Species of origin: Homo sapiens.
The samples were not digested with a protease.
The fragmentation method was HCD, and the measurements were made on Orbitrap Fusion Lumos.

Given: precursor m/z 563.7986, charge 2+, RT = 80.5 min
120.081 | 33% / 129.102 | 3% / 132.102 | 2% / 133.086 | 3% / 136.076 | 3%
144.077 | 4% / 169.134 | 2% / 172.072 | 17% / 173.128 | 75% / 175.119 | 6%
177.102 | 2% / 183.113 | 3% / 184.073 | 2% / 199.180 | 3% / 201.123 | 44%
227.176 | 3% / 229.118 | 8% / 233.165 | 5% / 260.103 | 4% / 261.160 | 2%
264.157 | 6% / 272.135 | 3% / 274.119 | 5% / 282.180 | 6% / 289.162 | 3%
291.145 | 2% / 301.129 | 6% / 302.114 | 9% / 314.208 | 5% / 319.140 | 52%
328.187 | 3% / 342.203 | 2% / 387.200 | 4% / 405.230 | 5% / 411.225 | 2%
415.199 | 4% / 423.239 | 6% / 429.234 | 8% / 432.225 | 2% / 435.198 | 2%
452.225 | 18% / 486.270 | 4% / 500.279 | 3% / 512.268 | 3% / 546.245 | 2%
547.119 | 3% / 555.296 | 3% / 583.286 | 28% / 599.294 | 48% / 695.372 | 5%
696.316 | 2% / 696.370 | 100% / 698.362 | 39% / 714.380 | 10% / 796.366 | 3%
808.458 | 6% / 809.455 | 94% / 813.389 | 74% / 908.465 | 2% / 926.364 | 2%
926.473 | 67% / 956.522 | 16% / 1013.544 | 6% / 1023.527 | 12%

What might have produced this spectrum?
SLLDVFYNR
Confidence in the match: 0.99
Lower-ranked matches: -

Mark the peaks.
175.119 y1; 289.162 y2; 452.225 y3; 599.294 y4; 698.362 y5; 813.389 y6; 926.473 y7; 201.123 b2; 314.208 b3; 429.234 b4; 272.135 y2-NH3; 435.198 y3-NH3; 796.366 y6-NH3; 908.465 y7-H2O; 183.113 b2-H2O; 411.225 b4-H2O; 173.128 a2; 199.180 int(LL-CO); 227.176 int(LL); 229.118 int(LD); 328.187 int(LDV); 342.203 int(LLD); 120.081 imm(F); 136.076 imm(Y)